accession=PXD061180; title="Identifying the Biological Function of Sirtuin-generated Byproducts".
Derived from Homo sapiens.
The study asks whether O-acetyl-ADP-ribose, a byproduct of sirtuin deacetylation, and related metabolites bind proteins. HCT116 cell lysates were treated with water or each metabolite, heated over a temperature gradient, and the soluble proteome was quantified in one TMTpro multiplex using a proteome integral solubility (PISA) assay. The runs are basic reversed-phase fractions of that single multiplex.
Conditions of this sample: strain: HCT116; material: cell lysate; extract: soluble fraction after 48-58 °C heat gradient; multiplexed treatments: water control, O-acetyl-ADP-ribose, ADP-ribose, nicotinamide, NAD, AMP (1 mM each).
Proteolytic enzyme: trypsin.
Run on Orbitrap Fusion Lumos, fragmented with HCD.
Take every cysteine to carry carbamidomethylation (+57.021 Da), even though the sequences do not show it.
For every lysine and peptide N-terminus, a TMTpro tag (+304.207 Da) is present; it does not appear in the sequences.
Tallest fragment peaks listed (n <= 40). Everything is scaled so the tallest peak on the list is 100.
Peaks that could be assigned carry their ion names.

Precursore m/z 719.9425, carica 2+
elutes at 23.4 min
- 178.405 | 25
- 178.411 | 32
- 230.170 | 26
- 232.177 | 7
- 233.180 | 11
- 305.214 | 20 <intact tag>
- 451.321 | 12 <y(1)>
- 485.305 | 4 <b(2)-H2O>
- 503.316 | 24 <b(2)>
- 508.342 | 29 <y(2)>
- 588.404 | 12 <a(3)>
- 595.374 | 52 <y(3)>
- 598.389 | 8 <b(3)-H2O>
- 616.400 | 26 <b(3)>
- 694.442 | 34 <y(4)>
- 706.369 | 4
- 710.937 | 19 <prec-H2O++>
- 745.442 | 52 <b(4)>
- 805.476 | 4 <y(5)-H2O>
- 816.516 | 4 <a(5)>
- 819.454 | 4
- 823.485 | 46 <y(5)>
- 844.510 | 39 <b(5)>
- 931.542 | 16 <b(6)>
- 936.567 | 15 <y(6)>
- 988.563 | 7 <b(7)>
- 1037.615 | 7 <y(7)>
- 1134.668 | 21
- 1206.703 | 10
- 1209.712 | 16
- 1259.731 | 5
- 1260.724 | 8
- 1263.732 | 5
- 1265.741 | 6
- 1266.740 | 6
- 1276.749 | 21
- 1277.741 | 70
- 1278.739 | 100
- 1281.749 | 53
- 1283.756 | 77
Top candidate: PTIEVSGK
Match probability: 99%
Calculated monoisotopic mass: 1437.8688 Da | Precursor error: +1.1 ppm | Backbone bonds with an ion: 7 of 7 | Taxon: Homo sapiens | Residues whose order the peaks leave open: none